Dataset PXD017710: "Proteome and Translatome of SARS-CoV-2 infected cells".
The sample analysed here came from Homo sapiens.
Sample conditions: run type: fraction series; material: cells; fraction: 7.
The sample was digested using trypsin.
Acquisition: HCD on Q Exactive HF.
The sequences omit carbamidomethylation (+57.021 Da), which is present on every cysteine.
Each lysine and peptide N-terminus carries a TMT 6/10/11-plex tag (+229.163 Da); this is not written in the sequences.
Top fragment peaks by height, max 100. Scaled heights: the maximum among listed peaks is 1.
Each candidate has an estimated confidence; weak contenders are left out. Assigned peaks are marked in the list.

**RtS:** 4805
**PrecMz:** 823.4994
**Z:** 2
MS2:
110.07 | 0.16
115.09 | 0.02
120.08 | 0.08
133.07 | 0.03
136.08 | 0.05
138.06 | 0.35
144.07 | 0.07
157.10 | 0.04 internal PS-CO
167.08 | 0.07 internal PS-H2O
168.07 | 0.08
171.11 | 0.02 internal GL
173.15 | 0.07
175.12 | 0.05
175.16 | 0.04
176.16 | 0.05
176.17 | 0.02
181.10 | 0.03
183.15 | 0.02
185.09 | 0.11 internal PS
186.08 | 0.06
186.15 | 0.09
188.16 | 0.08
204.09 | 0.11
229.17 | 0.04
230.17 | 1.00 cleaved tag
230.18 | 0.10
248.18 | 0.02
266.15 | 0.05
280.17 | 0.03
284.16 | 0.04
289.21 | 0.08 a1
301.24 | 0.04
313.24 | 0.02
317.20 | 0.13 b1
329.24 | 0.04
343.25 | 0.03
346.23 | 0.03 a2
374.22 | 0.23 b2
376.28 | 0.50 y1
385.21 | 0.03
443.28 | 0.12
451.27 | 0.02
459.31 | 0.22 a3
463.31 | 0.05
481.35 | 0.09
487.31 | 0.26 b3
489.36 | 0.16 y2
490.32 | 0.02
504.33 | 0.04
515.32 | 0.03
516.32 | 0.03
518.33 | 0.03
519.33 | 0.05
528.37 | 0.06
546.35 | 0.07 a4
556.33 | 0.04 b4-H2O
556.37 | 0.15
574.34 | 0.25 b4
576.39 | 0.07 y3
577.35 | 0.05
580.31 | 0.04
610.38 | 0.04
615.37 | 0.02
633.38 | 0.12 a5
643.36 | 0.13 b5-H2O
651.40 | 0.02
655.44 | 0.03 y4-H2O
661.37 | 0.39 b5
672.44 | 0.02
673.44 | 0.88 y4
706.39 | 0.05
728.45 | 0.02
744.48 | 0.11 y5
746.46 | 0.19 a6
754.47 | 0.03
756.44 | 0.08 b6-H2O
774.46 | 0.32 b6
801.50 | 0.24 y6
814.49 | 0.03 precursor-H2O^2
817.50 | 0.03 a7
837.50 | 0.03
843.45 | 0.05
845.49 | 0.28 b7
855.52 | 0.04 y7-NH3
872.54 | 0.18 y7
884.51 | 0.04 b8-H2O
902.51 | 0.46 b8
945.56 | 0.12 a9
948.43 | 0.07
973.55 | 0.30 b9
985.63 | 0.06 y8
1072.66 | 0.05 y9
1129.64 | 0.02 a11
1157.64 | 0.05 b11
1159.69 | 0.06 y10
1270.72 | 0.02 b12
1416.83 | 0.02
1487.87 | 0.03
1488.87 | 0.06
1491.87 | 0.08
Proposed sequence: SGLSSLAGAPSLK
Posterior probability: 0.99
Not ruled out: none
Modifications: only the fixed ones | Calculated mass: 1644.9816 Da | Error: +1.6 ppm | Intensity explained: 70% | Cleavages seen: 12 of 12 | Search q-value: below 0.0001 | Protein: Centrosomal protein 43 (CEP43, O95684) | Location: 291-303 | Taxon: Homo sapiens | Order not shown by the fragments: none